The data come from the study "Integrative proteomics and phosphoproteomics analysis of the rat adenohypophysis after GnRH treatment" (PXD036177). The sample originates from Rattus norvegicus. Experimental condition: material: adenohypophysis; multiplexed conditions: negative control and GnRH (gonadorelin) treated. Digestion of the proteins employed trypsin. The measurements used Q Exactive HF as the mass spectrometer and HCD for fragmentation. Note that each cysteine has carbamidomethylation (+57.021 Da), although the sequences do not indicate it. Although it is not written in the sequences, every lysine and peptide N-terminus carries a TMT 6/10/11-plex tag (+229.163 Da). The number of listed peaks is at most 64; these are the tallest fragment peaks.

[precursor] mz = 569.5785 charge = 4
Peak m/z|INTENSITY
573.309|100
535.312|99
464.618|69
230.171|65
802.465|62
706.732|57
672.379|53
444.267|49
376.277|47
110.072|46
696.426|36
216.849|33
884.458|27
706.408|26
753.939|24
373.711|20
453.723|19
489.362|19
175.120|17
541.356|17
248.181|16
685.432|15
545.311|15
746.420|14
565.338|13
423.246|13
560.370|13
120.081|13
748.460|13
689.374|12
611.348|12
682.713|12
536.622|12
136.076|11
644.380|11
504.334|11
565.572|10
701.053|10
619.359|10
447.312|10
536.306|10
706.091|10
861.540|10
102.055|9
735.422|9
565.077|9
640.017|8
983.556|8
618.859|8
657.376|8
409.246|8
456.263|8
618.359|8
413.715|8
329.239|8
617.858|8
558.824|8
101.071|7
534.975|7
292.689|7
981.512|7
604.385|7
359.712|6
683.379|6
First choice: unknown